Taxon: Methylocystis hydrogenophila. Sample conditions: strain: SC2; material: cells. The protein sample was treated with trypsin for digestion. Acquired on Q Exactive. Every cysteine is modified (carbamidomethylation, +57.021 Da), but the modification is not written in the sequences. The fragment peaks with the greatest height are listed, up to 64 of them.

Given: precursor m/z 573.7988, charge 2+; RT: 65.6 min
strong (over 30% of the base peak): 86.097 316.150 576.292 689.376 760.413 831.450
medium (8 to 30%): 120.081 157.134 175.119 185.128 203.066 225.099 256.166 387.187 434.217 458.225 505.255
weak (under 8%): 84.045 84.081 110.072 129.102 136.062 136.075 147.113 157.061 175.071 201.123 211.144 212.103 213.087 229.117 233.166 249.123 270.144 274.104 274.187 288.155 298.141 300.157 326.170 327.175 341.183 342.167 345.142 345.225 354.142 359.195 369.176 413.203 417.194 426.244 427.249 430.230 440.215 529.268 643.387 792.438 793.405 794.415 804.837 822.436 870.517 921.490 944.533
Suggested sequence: SDLAALAACVR
P(correct): 99%
Modifications: only the fixed ones; Formula: C47H83N15O16S; Error: -2.8 ppm; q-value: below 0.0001
Peak annotations:
86.097 → immonium L/I
157.134 → int. LA-CO
175.071 → a2
175.119 → y1
185.128 → int. LA
201.123 → int. DL-CO
203.066 → b2
229.117 → int. DL
256.166 → int. LAA
274.187 → y2
288.155 → a3
298.141 → b3-H2O
300.157 → int. DLA
316.150 → b3
359.195 → a4
369.176 → b4-H2O
387.187 → b4
417.194 → y3-NH3
430.230 → a5
434.217 → y3
440.215 → b5-H2O
458.225 → b5
505.255 → y4
576.292 → y5
689.376 → y6
760.413 → y7
831.450 → y8
944.533 → y9